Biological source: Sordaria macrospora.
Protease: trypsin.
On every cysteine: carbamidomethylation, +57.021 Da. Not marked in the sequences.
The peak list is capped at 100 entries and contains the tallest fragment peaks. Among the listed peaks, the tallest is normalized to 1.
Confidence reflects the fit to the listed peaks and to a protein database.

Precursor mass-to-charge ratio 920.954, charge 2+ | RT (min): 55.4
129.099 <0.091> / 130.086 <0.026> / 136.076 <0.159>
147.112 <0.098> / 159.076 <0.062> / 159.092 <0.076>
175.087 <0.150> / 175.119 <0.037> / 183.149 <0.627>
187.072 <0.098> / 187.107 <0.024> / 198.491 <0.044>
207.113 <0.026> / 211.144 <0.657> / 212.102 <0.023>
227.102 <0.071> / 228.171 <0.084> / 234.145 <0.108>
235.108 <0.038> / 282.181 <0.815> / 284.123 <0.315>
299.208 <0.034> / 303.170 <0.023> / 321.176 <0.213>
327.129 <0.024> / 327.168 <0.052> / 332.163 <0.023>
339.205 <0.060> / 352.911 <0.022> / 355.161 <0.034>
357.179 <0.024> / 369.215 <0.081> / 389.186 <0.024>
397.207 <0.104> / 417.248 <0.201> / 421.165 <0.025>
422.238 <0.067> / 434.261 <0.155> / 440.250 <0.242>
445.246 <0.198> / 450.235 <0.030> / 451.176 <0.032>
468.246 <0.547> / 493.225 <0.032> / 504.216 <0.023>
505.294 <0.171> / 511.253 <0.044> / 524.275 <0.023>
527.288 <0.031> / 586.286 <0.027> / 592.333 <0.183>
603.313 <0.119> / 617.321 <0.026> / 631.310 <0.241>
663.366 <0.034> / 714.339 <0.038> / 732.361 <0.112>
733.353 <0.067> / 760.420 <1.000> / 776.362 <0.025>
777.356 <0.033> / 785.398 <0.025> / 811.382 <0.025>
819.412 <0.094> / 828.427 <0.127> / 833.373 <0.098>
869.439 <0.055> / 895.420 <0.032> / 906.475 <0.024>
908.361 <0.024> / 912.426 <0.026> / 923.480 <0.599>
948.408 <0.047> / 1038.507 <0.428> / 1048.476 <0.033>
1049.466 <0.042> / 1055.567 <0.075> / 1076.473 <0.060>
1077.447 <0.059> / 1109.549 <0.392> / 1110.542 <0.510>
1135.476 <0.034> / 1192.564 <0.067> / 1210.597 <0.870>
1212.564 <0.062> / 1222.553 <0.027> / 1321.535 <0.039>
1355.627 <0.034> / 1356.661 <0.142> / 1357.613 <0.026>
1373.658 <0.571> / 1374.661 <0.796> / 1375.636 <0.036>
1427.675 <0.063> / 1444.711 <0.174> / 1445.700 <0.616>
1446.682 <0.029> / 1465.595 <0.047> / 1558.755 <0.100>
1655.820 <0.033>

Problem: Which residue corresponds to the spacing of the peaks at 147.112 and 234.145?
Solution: The distance between the peaks is 87.033, which fits the residue mass of serine (S), 87.032.

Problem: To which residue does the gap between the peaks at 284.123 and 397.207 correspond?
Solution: A gap of 113.084 fits leucine or isoleucine (L/I), residue mass 113.084.

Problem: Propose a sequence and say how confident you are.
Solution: GEPLAYTADYPASALSSK (99%)

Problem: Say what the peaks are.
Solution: 130.086 is y1-NH3+, 136.076 is imm. Y, 147.112 is y1+, 159.076 is a2+, 183.149 is PL-CO internal, 187.072 is b2+, 207.113 is AY-CO internal, 211.144 is PL internal, 227.102 is EP internal, 234.145 is y2+, 235.108 is AY internal, 282.181 is PLA internal, 284.123 is b3+, 303.170 is y3-H2O+, 321.176 is y3+, 327.168 is PASA internal, 332.163 is YPA internal, 369.215 is a4+, 397.207 is b4+, 434.261 is y4+, 440.250 is a5+, 445.246 is PLAY internal, 450.235 is b5-H2O+, 468.246 is b5+, 505.294 is y5+, 511.253 is y10-NH3++, 592.333 is y6+, 603.313 is a6+, 631.310 is b6+, 663.366 is y7+, 714.339 is b7-H2O+, 732.361 is b7+, 760.420 is y8+, 819.412 is y16-NH3++, 912.426 is precursor-NH3++, 923.480 is y9+, 1038.507 is y10+, 1109.549 is y11+, 1210.597 is y12+, 1355.627 is y13-H2O+, 1373.658 is y13+, 1374.661 is y13+ iso1, 1427.675 is y14-NH3+, 1444.711 is y14+